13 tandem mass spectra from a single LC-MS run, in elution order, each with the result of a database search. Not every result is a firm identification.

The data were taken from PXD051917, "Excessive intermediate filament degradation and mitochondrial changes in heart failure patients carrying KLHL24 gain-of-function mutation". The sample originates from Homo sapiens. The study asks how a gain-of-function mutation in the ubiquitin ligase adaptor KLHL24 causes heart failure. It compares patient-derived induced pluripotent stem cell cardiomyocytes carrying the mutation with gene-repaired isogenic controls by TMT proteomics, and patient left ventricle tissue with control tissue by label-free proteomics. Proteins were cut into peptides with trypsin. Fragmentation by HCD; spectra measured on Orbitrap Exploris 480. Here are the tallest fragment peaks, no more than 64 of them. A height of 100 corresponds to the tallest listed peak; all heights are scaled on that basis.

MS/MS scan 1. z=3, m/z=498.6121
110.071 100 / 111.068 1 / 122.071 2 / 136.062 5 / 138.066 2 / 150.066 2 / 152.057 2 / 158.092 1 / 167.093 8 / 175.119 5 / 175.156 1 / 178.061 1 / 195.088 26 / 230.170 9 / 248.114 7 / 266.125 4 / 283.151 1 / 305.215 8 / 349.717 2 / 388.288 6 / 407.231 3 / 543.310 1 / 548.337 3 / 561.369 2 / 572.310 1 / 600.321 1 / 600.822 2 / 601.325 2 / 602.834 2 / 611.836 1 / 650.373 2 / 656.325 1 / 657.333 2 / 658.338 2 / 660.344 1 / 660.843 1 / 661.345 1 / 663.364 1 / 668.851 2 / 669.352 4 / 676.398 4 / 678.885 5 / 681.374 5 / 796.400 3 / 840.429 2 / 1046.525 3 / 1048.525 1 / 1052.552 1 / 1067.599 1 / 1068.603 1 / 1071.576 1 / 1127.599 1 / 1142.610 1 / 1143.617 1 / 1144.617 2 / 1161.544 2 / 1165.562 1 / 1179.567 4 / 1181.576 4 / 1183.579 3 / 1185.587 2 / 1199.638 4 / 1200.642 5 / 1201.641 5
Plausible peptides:
  HGAK(+304.21)DK(+304.21)DD: 95%
Matched peaks:
- y3, 681.374
- y4, 796.400
- y6²⁺, 650.373
- y7²⁺, 678.885
- b2, 195.088
- b3, 266.125
- b4²⁺, 349.717
- b5²⁺, 407.231
- y3-H2O, 663.364
- b3-H2O, 248.114
- a2, 167.093
- internal K(+304.21)D, 548.337
- internal GAK(+304.21), 561.369
- internal GAK(+304.21)D, 676.398
- H immonium, 110.071
- cleaved tag, 305.215

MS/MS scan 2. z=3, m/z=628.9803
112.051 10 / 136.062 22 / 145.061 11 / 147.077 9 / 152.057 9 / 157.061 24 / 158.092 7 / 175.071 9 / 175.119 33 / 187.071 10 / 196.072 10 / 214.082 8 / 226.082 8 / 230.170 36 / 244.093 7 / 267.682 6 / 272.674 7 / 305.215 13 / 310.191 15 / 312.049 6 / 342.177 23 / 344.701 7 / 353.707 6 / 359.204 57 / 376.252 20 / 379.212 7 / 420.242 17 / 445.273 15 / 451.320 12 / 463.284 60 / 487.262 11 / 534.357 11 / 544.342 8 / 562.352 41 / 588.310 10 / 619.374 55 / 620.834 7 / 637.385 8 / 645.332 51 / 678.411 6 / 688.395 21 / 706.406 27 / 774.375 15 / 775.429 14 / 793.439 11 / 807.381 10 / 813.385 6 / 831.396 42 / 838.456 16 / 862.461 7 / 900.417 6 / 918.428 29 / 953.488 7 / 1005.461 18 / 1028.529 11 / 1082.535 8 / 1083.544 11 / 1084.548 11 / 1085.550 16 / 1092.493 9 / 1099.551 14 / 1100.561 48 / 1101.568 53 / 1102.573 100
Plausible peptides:
  (+304.21)-ASVGSSSSSGEGTQPSR: 99%
Matched peaks:
- y1, 175.119
- y3, 359.204
- y4, 487.262
- y5, 588.310
- y6, 645.332
- y7, 774.375
- y8, 831.396
- y9, 918.428
- y10, 1005.461
- y11, 1092.493
- b1, 376.252
- b2, 463.284
- b3, 562.352
- b4, 619.374
- b5, 706.406
- b6, 793.439
- y1-NH3, 158.092
- y3-NH3, 342.177
- y8-H2O, 813.385
- y9-H2O, 900.417
- b2-H2O, 445.273
- b3-H2O, 544.342
- b5-H2O, 688.395
- b6-H2O, 775.429
- b7-H2O, 862.461
- a3, 534.357
- a5, 678.411
- internal GS, 145.061
- internal SS-CO, 147.077
- internal SS-H2O, 157.061
- internal SS, 175.071
- internal GE, 187.071
- internal GEG-H2O, 226.082
- internal GEG, 244.093
- cleaved tag, 305.215

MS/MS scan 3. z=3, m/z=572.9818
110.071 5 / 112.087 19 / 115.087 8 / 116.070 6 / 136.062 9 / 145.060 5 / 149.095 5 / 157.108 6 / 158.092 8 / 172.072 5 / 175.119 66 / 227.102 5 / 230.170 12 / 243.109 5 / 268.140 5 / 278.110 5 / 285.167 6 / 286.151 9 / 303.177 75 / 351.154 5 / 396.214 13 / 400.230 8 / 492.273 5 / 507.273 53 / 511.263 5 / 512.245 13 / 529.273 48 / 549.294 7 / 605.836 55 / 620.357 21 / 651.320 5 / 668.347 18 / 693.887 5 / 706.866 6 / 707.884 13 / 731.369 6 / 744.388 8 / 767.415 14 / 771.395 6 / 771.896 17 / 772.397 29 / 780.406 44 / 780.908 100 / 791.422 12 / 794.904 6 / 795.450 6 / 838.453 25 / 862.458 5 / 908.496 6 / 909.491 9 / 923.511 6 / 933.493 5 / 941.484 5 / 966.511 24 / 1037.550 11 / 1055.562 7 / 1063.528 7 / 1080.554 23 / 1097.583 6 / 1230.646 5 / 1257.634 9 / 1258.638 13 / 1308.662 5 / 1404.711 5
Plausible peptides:
  (+304.21)-SDINGAAVRPEQR: 99%
Matched peaks:
- y1, 175.119
- y2, 303.177
- y4, 529.273
- y9²⁺, 492.273
- y10, 1097.583
- y10²⁺, 549.294
- y11²⁺, 605.836
- b2, 507.273
- b3, 620.357
- b5, 791.422
- b6, 862.458
- b7, 933.493
- b11²⁺, 707.884
- y1-H2O, 157.108
- y1-NH3, 158.092
- y2-H2O, 285.167
- y2-NH3, 286.151
- y4-H2O, 511.263
- y4-NH3, 512.245
- y5-NH3, 668.347
- y6-NH3, 767.415
- y7-NH3, 838.453
- y8-NH3, 909.491
- y9-NH3, 966.511
- y10-NH3, 1080.554
- y12-NH3, 1308.662
- internal NG, 172.072
- internal PE, 227.102
- internal NGA, 243.109
- R-NH3 immonium, 112.087

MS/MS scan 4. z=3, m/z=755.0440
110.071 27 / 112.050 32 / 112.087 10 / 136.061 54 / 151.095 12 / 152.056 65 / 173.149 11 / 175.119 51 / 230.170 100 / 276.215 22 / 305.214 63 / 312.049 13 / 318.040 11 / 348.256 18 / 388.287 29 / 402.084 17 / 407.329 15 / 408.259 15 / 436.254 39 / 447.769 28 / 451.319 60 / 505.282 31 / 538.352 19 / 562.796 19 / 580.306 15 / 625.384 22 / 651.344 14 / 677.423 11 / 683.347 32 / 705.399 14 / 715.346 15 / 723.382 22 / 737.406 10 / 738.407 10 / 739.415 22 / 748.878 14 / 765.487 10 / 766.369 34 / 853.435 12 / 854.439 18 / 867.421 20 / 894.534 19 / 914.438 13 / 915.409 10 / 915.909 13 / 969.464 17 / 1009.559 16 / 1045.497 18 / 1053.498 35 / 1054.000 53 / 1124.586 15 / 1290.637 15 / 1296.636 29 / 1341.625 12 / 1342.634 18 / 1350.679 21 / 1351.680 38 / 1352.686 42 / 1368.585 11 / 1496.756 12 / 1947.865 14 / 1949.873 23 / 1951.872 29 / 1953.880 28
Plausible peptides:
  (+304.21)-MSGADTVGDDDEASRK(+304.21) as its M+1 isotope: 99%
Matched peaks:
- y1, 451.319
- y4, 765.487
- y5, 894.534
- y5²⁺, 447.769
- y6, 1009.559
- y6²⁺, 505.282
- y7, 1124.586
- y7²⁺, 562.796
- y9, 1296.636
- y11, 1496.756
- y11²⁺, 748.878
- b1, 436.254
- b3, 580.306
- b4, 651.344
- b5, 766.369
- b6, 867.421
- b11, 1368.585
- y3-NH3, 677.423
- a1, 408.259
- R-NH3 immonium, 112.087
- cleaved tag, 305.214

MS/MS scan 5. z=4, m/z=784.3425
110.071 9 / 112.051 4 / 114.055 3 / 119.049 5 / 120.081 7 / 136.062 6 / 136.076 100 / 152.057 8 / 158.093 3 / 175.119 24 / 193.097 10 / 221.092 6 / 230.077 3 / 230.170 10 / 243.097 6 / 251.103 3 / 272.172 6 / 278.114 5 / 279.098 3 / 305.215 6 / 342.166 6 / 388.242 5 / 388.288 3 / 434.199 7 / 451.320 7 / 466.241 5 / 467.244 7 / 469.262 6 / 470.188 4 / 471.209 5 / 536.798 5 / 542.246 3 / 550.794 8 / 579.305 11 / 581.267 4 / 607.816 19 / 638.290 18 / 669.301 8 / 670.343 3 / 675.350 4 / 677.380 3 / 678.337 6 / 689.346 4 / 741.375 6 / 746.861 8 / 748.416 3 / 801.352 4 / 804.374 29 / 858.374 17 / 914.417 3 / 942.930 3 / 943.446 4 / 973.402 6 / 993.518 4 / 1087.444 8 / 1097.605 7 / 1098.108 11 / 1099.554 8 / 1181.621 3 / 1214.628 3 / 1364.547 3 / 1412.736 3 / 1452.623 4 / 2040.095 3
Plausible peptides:
  (+304.21)-R(+14.02)GAYGGGYGGYDDYGGYNDGYGFGSDR: 80%
Matched peaks:
- y1, 175.119
- y4, 434.199
- y5, 581.267
- y6, 638.290
- y7, 801.352
- y8, 858.374
- y9, 973.402
- y10, 1087.444
- y13, 1364.547
- b7²⁺, 469.262
- b8²⁺, 550.794
- b9²⁺, 579.305
- b10, 1214.628
- b10²⁺, 607.816
- b11²⁺, 689.346
- b12²⁺, 746.861
- b13²⁺, 804.374
- b15²⁺, 914.417
- b16²⁺, 942.930
- y1-NH3, 158.093
- internal YG-CO, 193.097
- internal YG, 221.092
- internal ND, 230.077
- internal YD-CO, 251.103
- internal YN, 278.114
- internal YD, 279.098
- F immonium, 120.081
- Y immonium, 136.076
- cleaved tag, 305.215

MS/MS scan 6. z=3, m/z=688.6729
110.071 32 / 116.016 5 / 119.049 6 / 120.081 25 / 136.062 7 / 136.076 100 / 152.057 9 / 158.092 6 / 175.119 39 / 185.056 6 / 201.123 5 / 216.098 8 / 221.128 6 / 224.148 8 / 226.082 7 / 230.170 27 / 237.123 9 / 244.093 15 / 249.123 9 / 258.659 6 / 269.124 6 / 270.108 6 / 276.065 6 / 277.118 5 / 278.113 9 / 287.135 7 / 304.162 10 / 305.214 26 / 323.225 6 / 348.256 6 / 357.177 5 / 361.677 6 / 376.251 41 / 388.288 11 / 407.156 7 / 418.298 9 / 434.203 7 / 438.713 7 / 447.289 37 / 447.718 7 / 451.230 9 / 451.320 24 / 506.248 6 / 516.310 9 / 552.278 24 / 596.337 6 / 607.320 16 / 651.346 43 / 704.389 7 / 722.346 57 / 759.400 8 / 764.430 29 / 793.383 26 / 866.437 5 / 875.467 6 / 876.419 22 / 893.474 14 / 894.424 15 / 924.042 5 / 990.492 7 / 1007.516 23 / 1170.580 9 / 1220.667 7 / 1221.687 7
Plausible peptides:
  (+304.21)-AAC(+57.02)DATYNEIVTFER: 99%
Matched peaks:
- y1, 175.119
- y2, 304.162
- y3, 451.230
- y4, 552.278
- y5, 651.346
- y6, 764.430
- y7, 893.474
- y8, 1007.516
- y9, 1170.580
- b1, 376.251
- b2, 447.289
- b3, 607.320
- b4, 722.346
- b5, 793.383
- b6, 894.424
- y1-NH3, 158.092
- y2-NH3, 287.135
- y3-NH3, 434.203
- y7-H2O, 875.467
- y8-NH3, 990.492
- b6-H2O, 876.419
- a1, 348.256
- a6, 866.437
- internal VT, 201.123
- internal NE-CO, 216.098
- internal TF-CO, 221.128
- internal NE-H2O, 226.082
- internal NE, 244.093
- internal TF, 249.123
- internal C(+57.02)D, 276.065
- internal FE, 277.118
- internal YN, 278.113
- internal NEI, 357.177
- internal YNE, 407.156
- F immonium, 120.081
- Y immonium, 136.076
- cleaved tag, 305.214

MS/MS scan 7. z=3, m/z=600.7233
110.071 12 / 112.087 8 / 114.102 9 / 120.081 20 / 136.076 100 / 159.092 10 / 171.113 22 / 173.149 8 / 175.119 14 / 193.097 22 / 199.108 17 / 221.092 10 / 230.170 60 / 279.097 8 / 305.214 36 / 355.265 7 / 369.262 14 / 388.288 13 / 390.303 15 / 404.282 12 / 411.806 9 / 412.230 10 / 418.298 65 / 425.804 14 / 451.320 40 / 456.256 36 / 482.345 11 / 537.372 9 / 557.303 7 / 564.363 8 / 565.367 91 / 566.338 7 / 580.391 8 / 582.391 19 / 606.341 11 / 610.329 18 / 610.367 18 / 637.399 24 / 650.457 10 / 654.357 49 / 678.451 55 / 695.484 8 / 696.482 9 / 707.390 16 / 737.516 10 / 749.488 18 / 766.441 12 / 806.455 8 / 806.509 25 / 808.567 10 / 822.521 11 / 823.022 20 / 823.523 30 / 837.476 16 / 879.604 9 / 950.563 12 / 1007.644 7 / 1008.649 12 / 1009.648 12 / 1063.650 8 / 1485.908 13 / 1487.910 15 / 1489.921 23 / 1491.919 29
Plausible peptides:
  (+304.21)-K(+304.21)ILAEWK(+304.21): 90%
Matched peaks:
- y1, 451.320
- y2, 637.399
- y3, 766.441
- y4, 837.476
- y5, 950.563
- y6, 1063.650
- b1, 737.516
- b1²⁺, 369.262
- b2²⁺, 425.804
- b3²⁺, 482.345
- b5²⁺, 582.391
- W immonium, 159.092
- cleaved tag, 305.214

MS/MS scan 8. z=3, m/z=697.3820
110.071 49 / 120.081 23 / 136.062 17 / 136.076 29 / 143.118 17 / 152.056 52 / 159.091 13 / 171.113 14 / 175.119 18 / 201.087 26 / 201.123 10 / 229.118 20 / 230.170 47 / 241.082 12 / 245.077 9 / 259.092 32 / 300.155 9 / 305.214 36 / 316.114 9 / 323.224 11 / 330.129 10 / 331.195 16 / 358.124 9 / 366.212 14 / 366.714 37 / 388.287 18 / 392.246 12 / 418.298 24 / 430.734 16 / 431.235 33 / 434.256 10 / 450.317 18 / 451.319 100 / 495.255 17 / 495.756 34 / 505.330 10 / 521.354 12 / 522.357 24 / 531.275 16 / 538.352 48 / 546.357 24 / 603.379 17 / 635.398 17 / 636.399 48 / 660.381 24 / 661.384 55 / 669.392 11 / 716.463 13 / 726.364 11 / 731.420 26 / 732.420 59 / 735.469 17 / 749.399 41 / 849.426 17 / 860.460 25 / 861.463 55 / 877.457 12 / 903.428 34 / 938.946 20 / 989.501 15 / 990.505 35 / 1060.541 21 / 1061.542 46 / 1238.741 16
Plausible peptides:
  (+304.21)-ARAEEESRSTSEK(+304.21) as its M+2 isotope: 30%
Matched peaks:
- y1, 451.319
- b3, 603.379
- b4, 732.420
- b4²⁺, 366.714
- b5, 861.463
- b5²⁺, 431.235
- b6, 990.505
- b6²⁺, 495.756

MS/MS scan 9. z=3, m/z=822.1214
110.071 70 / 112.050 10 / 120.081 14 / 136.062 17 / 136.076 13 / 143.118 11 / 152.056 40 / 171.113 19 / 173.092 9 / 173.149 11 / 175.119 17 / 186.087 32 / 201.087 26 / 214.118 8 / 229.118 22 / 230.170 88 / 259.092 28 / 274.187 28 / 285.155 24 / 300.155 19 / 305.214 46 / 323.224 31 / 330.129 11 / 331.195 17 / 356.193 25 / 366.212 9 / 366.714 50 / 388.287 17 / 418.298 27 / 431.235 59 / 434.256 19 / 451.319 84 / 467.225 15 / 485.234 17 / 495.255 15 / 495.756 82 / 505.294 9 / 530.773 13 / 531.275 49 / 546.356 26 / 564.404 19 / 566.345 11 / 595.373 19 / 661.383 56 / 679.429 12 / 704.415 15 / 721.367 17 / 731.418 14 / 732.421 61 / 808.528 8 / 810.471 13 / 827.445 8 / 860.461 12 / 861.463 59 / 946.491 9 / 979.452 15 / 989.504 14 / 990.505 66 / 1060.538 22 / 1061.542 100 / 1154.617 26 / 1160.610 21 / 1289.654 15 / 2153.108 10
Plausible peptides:
  (+304.21)-EATDEELEK(+304.21)MLDK(+304.21) as its M+1 isotope: 90%
Matched peaks:
- y1, 451.319
- y2, 566.345
- y3, 679.429
- y4, 810.471
- b1, 434.256
- b2, 505.294
- b4, 721.367
- b6, 979.452
- b9²⁺, 827.445
- cleaved tag, 305.214

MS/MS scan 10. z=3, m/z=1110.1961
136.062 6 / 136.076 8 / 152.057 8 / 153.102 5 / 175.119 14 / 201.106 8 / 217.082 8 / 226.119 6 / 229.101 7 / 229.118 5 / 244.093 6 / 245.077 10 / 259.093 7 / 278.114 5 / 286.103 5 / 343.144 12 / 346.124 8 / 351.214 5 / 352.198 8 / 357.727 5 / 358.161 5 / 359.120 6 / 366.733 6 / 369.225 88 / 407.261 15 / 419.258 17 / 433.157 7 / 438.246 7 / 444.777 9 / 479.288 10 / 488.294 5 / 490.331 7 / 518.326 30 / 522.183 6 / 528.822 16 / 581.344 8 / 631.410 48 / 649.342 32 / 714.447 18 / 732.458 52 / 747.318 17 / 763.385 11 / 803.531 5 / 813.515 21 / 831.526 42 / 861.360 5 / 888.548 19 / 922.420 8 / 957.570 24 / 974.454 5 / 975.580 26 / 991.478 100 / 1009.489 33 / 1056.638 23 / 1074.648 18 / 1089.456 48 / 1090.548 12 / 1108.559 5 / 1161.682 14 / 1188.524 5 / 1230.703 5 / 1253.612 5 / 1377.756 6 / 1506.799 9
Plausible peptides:
  (+304.21)-NVLTVGSVSSEELDENYVPMNPNS(+79.97)PPR: 99%
Matched peaks:
- y1, 175.119
- y3, 369.225
- y6, 747.318
- y7, 861.360
- y9, 1089.456
- y10, 1188.524
- b1, 419.258
- b2, 518.326
- b3, 631.410
- b4, 732.458
- b5, 831.526
- b6, 888.548
- b7, 975.580
- b8, 1074.648
- b9, 1161.682
- b11, 1377.756
- b12, 1506.799
- y3-H2O, 351.214
- y3-NH3, 352.198
- y4-H3PO4, 438.246
- y6-H3PO4, 649.342
- y7-H3PO4, 763.385
- y9-H3PO4, 991.478
- y10-H3PO4, 1090.548
- y11-H3PO4, 1253.612
- b4-H2O, 714.447
- b5-H2O, 813.515
- b7-H2O, 957.570
- b8-H2O, 1056.638
- b10-H2O, 1230.703
- a2, 490.331
- a5, 803.531
- internal PM-CO, 201.106
- internal SE, 217.082
- internal PM, 229.101
- internal LD, 229.118
- internal EN, 244.093
- internal DE, 245.077
- internal EE, 259.093
- internal NY, 278.114
- internal PMN, 343.144
- internal SEE, 346.124
- internal ELD, 358.161
- internal DEN, 359.120
- internal SSEE, 433.157
- internal DENY, 522.183
- Y immonium, 136.076

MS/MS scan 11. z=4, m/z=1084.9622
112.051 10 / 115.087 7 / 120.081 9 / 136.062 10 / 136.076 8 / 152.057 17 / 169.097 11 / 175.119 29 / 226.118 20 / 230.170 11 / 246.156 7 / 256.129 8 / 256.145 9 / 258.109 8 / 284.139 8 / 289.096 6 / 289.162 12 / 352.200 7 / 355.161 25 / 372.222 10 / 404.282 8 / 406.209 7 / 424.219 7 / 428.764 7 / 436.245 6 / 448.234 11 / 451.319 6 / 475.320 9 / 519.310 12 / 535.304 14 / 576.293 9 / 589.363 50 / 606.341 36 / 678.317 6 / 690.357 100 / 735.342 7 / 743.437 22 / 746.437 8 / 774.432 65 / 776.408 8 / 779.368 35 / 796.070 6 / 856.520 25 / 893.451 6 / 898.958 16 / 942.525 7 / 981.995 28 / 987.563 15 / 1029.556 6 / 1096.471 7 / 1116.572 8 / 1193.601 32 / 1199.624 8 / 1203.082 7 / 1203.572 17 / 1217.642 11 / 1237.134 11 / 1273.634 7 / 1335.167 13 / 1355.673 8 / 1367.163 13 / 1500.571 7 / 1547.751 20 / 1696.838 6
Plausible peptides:
  (+304.21)-GLNPGLMC(+57.02)QESYAC(+57.02)SGTDEAIFEC(+57.02)DEC(+57.02)C(+57.02)SLQC(+57.02)LR as its M+2 isotope: 90%
Matched peaks:
- y1, 175.119
- y3, 448.234
- y4, 576.293
- y6, 776.408
- y8, 1096.471
- y11, 1500.571
- b2, 475.320
- b3, 589.363
- b5, 743.437
- b6, 856.520
- b7, 987.563
- F immonium, 120.081
- Y immonium, 136.076

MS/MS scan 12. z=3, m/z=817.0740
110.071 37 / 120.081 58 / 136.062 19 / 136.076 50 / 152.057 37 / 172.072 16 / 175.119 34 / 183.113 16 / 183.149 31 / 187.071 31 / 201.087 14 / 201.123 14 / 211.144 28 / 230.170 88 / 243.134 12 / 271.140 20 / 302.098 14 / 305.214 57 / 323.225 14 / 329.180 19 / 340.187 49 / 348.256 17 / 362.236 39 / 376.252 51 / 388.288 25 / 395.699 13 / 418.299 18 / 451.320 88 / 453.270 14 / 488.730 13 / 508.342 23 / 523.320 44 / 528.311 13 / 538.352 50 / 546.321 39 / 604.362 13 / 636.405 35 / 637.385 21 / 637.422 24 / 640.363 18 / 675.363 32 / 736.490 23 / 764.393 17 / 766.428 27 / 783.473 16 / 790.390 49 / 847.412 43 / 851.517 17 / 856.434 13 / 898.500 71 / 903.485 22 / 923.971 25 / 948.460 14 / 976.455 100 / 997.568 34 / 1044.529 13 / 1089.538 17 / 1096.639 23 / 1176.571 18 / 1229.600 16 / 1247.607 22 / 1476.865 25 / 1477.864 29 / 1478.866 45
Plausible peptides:
  (+304.21)-GPSEN(+0.98)GELSAPLELGSMVNGVS: 90%
Matched peaks:
- b1, 362.236
- b3, 546.321
- b4, 675.363
- b5, 790.390
- b6, 847.412
- b7, 976.455
- b8, 1089.538
- b9, 1176.571
- b10, 1247.607
- b3-H2O, 528.311
- b10-H2O, 1229.600
- a7, 948.460
- internal VNG, 271.140
- internal EN(+0.98)G, 302.098
- internal PLE, 340.187
- internal PLEL, 453.270
- cleaved tag, 305.214

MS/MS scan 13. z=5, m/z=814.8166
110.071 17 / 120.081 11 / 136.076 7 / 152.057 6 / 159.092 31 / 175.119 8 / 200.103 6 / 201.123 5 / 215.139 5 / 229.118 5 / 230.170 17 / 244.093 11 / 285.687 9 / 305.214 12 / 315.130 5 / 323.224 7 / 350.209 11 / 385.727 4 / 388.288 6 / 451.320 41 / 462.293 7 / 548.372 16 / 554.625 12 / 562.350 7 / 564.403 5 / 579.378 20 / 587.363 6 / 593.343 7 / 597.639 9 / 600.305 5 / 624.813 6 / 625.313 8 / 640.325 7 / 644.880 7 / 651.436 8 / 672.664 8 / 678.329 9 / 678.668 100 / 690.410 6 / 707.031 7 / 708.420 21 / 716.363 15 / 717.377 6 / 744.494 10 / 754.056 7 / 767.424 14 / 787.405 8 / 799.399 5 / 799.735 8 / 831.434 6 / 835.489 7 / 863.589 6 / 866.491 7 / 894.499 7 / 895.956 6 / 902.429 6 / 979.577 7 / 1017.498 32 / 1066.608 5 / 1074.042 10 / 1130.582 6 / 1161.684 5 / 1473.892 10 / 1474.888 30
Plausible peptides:
  (+304.21)-K(+304.21)ADLHDEEDEQDILLAQDLEDMWEQK(+304.21) as its M+1 isotope: 98%
Matched peaks:
- y1, 451.320
- y2, 579.378
- y3, 708.420
- y4, 894.499
- b3²⁺, 462.293
- b5²⁺, 587.363
- b6²⁺, 644.880
- b9²⁺, 831.434
- b9³⁺, 554.625
- b10²⁺, 895.956
- b10³⁺, 597.639
- b11³⁺, 640.325
- b12²⁺, 1017.498
- b12³⁺, 678.668
- b13²⁺, 1074.042
- b13³⁺, 716.363
- b14²⁺, 1130.582
- b14³⁺, 754.056
- y2-NH3, 562.350
- y3-H2O, 690.410
- internal AQ, 200.103
- internal DL-CO, 201.123
- internal DL, 229.118
- internal QD, 244.093
- internal AQD, 315.130
- H immonium, 110.071
- W immonium, 159.092
- cleaved tag, 305.214